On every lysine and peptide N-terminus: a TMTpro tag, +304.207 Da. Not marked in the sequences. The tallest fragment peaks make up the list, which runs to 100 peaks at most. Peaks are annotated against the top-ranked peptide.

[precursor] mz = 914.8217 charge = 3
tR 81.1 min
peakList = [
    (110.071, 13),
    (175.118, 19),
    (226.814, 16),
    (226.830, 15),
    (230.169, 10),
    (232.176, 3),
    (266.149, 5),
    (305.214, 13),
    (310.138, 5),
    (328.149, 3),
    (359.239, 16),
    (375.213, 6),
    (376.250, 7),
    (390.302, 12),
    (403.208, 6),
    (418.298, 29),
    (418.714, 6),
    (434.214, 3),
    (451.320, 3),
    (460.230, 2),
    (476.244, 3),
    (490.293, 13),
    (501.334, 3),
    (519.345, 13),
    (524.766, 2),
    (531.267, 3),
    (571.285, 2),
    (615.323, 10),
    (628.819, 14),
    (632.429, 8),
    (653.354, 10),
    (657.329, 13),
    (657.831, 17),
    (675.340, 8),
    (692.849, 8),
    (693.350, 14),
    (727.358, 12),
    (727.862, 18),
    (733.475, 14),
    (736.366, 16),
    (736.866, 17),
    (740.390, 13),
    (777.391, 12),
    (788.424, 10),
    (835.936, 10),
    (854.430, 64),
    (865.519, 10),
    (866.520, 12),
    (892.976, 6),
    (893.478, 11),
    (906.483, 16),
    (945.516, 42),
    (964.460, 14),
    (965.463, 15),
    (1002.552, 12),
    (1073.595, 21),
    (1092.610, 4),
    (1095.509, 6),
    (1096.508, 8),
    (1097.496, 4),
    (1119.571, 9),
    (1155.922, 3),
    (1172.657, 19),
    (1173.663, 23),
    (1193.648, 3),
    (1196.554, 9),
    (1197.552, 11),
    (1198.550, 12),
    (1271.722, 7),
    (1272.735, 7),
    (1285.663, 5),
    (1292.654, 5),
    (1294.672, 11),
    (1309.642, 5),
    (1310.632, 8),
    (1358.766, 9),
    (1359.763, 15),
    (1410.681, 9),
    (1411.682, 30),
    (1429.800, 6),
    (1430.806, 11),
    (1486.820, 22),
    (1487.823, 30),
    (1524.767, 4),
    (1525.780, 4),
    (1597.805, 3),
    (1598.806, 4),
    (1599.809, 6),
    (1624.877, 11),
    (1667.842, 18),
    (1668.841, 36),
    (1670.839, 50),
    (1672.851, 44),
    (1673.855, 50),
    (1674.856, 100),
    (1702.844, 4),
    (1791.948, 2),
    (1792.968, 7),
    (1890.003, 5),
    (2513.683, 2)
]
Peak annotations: 175.118 y1+ +R, 359.239 y3+ +AL, 675.340 y6+ +SND, 788.424 y7+ +L, 1002.552 y9+ +TI, 1073.595 y10+ +A, 1172.657 y11+ +V, 1271.722 y12+ +V, 1358.766 y13+ +S, 1429.800 y14+ +A, 1486.820 y15+ +G, 376.250 b1+ +A, 490.293 b2+ +N, 653.354 b3+ +Y, 740.390 b4+ +S, 854.430 b5+ +N, 1119.571 b8+ +PPA, 628.819 b9++ +H, 657.329 b10++ +G, 692.849 b11++ +A, 736.366 b12++ +S, 571.285 y5-NH3+, 727.358 b12-H2O++, 777.391 b13-NH3++, 266.149 int(PPA), 403.208 int(PPAH), 434.214 int(PAHGA), 460.230 int(PPAHG), 531.267 int(PPAHGA), 110.071 imm. H, 305.214 tag ion, 657.831 b10++ isotope, 693.350 b11++ isotope, 727.862 b12-H2O++ isotope, 736.866 b12++ isotope, 1173.663 y11+ isotope, 1272.735 y12+ isotope, 1359.763 y13+ isotope, 1487.823 y15+ isotope
Match: ANYSNPPAHGASVVATILSNDALR 0.99
Chemical formula: C113[13C]7H193N33[15N]2O38
Precursor mass error: +0.4 ppm
Bond coverage: 17 of 23
Precursor neutral mass: 2741.443 Da
Order not fixed by the main ion series: P6-A8, T16-I17, S19-D21, A22-L23

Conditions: Protease for the digest: trypsin. Spectra were acquired on Orbitrap Fusion Lumos.